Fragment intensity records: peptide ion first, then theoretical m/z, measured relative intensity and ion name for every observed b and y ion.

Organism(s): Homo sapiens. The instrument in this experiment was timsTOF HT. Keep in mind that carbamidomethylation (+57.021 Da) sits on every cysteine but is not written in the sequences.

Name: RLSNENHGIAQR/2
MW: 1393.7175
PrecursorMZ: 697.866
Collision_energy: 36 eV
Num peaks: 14
357.224 850 b3
374.215 999 y3
544.320 656 y5
600.310 626 b5
681.379 418 y6
714.353 552 b6
795.422 641 y7
851.412 775 b7
908.433 388 b8
924.465 462 y8
1021.517 879 b9
1092.554 686 b10
1220.613 403 b11
1238.624 552 y11

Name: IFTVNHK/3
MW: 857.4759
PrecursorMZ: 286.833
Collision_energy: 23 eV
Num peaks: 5
284.172 482 y2
362.207 999 b3
398.215 589 y3
497.283 589 y4
598.331 731 y5

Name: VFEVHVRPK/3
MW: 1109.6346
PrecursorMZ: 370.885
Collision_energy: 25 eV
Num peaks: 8
244.166 988 y2
318.701 489 y5++
499.335 574 y4
506.290 829 y8++
612.314 999 b5
636.394 595 y5
735.462 755 y6
864.505 531 y7

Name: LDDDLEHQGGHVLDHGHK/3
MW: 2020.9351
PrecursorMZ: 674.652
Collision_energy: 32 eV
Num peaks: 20
229.118 653 b2
341.193 894 y3
344.145 250 b3
459.172 250 b4
478.252 419 y4
609.263 999 b11++
658.797 540 b12++
661.329 435 y12++
706.363 467 y6
725.850 878 y13++
772.852 580 b14++
805.432 298 y7
838.358 419 b7
839.906 314 y15++
897.419 379 y16++
938.422 427 b17++
942.490 379 y8
954.933 951 y17++
1056.533 548 y10
1080.459 540 b10

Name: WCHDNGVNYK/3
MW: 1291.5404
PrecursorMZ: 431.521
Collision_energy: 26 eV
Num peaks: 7
310.176 551 y2
424.219 987 y3
473.723 792 y8++
484.176 678 b3
580.309 551 y5
694.352 425 y6
809.379 999 y7

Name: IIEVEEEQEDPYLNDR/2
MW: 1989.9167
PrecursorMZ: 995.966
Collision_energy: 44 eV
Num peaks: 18
227.175 604 b2
290.146 732 y2
356.218 999 b3
404.189 453 y3
455.286 755 b4
517.273 476 y4
713.372 779 b6
777.389 523 y6
842.414 581 b7
892.416 337 y7
970.473 337 b8
1021.458 360 y8
1099.515 581 b9
1149.517 593 y9
1278.560 453 y10
1407.602 430 y11
1536.645 558 y12
1635.713 279 y13

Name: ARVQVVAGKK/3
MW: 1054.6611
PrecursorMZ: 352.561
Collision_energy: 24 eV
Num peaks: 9
327.214 554 b3
332.229 539 y3
403.266 338 y4
455.272 920 b4
455.285 647 b9++
502.335 331 y5
554.341 999 b5
601.403 223 y6
653.409 295 b6

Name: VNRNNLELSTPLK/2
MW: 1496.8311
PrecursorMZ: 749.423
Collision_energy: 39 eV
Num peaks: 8
357.250 999 y3
545.329 626 y5
598.306 773 b5
658.413 346 y6
840.432 413 b7
900.540 746 y8
953.516 466 b8
1141.596 386 b10

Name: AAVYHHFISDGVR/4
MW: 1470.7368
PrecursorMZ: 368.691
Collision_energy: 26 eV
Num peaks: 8
331.209 999 y3
446.236 161 y4
465.743 294 y8++
533.268 955 y5
542.272 344 b5
679.331 172 b6
793.420 155 y7
826.399 216 b7